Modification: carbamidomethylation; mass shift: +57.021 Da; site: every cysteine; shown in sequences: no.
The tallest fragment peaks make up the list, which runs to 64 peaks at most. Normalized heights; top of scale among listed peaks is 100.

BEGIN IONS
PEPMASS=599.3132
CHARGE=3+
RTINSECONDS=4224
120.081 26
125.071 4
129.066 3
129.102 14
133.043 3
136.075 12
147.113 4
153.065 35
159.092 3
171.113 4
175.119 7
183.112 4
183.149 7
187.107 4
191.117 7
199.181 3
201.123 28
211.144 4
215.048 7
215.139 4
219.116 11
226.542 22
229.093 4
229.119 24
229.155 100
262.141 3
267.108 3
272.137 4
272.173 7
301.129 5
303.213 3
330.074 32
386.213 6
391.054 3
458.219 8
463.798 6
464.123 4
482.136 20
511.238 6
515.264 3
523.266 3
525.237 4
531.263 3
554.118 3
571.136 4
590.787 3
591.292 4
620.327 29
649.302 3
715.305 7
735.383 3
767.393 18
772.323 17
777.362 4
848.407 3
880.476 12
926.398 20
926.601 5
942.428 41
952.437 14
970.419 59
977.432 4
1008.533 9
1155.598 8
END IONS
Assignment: VEIGGNAFQIFPHNPR
Assignment confidence: 99%
Molecular formula: C82H122N24O22
Calculated mass: 1794.9166 Da
Precursor mass error: +0.7 ppm
Matched intensity: 25%
From protein: Probable endonuclease 4 (nfo, H9UCY9)
Protein's organism: Fervidobacterium pennivorans
Measured neutral mass: 1794.918 Da
Termini: one end was not made by the enzyme
Fragment assignments:
| m/z | ion |
|---|---|
| 120.081 | F immonium |
| 175.119 | y1 |
| 201.123 | a2 |
| 229.093 | GGN internal |
| 229.119 | b2 |
| 262.141 | y4²⁺ |
| 272.173 | y2 |
| 386.213 | y3 |
| 523.266 | y4 |
| 620.327 | y5 |
| 767.393 | y6 |
| 880.476 | y7 |
| 1008.533 | y8 |
| 1155.598 | y9 |

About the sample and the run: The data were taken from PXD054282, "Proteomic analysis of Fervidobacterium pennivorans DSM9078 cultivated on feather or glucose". Taxonomy: Fervidobacterium pennivorans DSM 9078. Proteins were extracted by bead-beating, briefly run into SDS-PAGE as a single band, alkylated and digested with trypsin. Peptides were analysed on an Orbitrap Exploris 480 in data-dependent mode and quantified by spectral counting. Protein cleavage by trypsin. Measured on Orbitrap Exploris 480.